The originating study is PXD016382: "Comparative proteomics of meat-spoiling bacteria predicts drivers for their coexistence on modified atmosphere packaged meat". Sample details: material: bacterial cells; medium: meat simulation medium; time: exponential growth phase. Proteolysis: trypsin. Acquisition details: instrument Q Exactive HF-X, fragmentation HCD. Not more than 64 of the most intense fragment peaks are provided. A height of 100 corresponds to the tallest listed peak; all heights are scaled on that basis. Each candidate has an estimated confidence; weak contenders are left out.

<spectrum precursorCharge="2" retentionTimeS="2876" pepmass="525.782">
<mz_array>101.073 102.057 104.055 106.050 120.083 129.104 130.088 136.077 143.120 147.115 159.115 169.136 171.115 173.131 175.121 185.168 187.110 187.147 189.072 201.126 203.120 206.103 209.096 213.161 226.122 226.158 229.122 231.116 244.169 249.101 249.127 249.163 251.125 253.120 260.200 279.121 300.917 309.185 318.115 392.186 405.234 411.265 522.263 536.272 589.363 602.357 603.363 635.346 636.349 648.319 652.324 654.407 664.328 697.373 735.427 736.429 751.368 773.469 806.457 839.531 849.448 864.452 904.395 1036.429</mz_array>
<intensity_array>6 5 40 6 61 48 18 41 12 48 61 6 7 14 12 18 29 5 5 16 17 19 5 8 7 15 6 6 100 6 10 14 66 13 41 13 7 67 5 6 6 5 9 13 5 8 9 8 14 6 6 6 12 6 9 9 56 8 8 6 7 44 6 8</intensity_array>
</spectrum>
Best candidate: SVISQMVMR
Conf.: 99%
Other candidates: none found
Chemical formula: C43H79N13O13S2
Calculated monoisotopic mass: 1049.5362 Da
Bonds covered: 6 of 8
Order not fixed by the main ion series: S1-V2, V7-M8
Identified fragments: 101.073 immonium Q, 104.055 immonium M, 159.115 a2, 175.121 y1, 187.110 b2, 405.234 y3, 536.272 y4, 664.328 y5, 751.368 y6, 864.452 y7